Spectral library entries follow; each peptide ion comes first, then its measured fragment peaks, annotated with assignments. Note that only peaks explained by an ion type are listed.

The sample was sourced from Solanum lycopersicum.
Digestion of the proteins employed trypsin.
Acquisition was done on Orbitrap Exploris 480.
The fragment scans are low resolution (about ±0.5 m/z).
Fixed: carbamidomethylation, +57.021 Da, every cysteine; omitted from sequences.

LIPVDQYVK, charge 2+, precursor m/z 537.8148
848.44 -> I=1000 y7
199.13 -> I=831 a2
424.70 -> I=636 y7++
136.07 -> I=582 imm. Y
652.30 -> I=556 y5
751.38 -> I=461 y6
849.45 -> I=283 y7 iso1
227.12 -> I=203 b2
147.14 -> I=162 y1
752.37 -> I=133 y6 iso1
130.09 -> I=120 y1-NH3
246.15 -> I=117 y2
653.32 -> I=110 y5 iso1
129.06 -> I=109 y1-H2O
409.21 -> I=108 y3
Estimated probability: 0.99

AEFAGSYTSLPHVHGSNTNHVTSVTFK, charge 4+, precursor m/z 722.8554
931.66 -> I=1000 y17++
201.07 -> I=563 b2
173.12 -> I=543 a2
136.06 -> I=342 imm. Y
348.15 -> I=315 b3
765.11 -> I=288 y14++
682.36 -> I=237 y6
1031.74 -> I=232 y19++
395.26 -> I=219 y3
776.11 -> I=199 y21+++
824.40 -> I=188 y23+++
814.53 -> I=172 y15++
781.43 -> I=168 y7
1528.79 -> I=159 y14
581.35 -> I=144 y5
147.09 -> I=140 y1
687.44 -> I=136 y13-H2O++
683.23 -> I=130 y6 iso1
1032.49 -> I=124 y9
1391.68 -> I=123 y13
294.14 -> I=121 y2
1163.72 -> I=112 y21++
129.16 -> I=111 y1-H2O
1235.65 -> I=107 y23++
330.09 -> I=104 b3-H2O
882.90 -> I=103 y16++
696.37 -> I=93 y13++
1529.73 -> I=91 y14 iso1
Estimated probability: 0.99

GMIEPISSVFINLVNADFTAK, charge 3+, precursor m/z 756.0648
766.38 -> I=1000 y7
865.44 -> I=603 y8
466.14 -> I=595 y4
652.42 -> I=402 y6
1092.54 -> I=372 y10
302.11 -> I=355 b3
767.46 -> I=354 y7 iso1
581.28 -> I=322 y5
319.23 -> I=285 y3
189.08 -> I=263 b2
1093.52 -> I=258 y10 iso1
147.06 -> I=233 y1
301.19 -> I=224 y3-H2O
1352.60 -> I=224 y12
710.35 -> I=215 b7-H2O
218.05 -> I=211 y2
160.98 -> I=206 a2
Estimated probability: 0.99

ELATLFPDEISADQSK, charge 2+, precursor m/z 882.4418
1089.49 -> I=1000 y10
1236.59 -> I=453 y11
1090.48 -> I=451 y10 iso1
397.21 -> I=259 b4-H2O
635.26 -> I=259 y6
1237.55 -> I=250 y11 iso1
215.15 -> I=224 a2
243.13 -> I=172 b2
477.20 -> I=135 y4
545.37 -> I=134 y10++
877.54 -> I=128 y8
748.37 -> I=117 y7
344.26 -> I=103 y3-H2O
510.26 -> I=102 b5-H2O
548.23 -> I=95 y5
415.18 -> I=92 b4
314.14 -> I=88 b3
362.15 -> I=87 y3
296.13 -> I=87 b3-H2O
500.20 -> I=85 a5
992.47 -> I=84 y9
636.28 -> I=81 y6 iso1
528.21 -> I=73 b5
225.09 -> I=64 b2-H2O
1349.70 -> I=63 y12
1450.69 -> I=59 y13
286.16 -> I=58 a3
Estimated probability: 0.99

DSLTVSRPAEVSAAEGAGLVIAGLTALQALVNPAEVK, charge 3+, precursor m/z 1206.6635
657.34 -> I=1000 y6
850.05 -> I=963 b18++
543.32 -> I=690 y5
756.45 -> I=540 y7
1181.63 -> I=505 y11
940.48 -> I=490 y9
1252.69 -> I=359 y12
1384.52 -> I=332 b14
1068.76 -> I=325 y10
1313.68 -> I=308 b13
956.44 -> I=293 b20++
1048.15 -> I=279 b22++
906.44 -> I=278 b19++
1155.54 -> I=260 b11
658.53 -> I=251 y6 iso1
1366.35 -> I=241 b29-H2O++
1182.76 -> I=223 y11 iso1
941.51 -> I=222 y9 iso1
246.24 -> I=212 y2
869.49 -> I=196 y8
692.96 -> I=191 b14++
544.28 -> I=187 y5 iso1
1524.00 -> I=171 y15
1253.53 -> I=152 y12 iso1
1353.75 -> I=145 y13
1056.41 -> I=145 b10
Estimated probability: 0.99